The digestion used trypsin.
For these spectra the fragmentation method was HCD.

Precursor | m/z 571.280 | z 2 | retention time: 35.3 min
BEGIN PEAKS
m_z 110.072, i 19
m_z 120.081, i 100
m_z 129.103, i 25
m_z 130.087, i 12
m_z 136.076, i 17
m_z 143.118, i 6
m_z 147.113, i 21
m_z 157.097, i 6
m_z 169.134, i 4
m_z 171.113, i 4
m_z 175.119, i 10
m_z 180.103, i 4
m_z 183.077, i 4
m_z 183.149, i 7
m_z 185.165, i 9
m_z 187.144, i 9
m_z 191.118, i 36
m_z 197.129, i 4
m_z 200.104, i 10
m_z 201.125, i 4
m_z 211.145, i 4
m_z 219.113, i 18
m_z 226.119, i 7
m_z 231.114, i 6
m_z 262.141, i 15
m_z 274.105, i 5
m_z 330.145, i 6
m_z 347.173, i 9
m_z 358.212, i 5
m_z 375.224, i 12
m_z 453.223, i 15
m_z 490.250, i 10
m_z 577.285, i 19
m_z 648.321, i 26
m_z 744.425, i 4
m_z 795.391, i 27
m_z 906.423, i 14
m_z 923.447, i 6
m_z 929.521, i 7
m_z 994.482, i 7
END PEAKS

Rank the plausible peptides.
FAQFASDLDK
Match probability: 0.99

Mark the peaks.
147.113 → y1
262.141 → y2
375.224 → y3
490.250 → y4
577.285 → y5
648.321 → y6
795.391 → y7
923.447 → y8
994.482 → y9
219.113 → b2
347.173 → b3
129.103 → y1-H2O
130.087 → y1-NH3
906.423 → y8-NH3
453.223 → y8-H2O^2
330.145 → b3-NH3
191.118 → a2
200.104 → int(AQ)
274.105 → int(ASD)
120.081 → F immonium

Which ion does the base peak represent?
m/z 120.081 is labelled F immonium, which refers to the immonium ion of phenylalanine.

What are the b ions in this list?
b2 and b3.

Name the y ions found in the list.
y1, y2, y3, y4, y5, y6, y7, y8 and y9.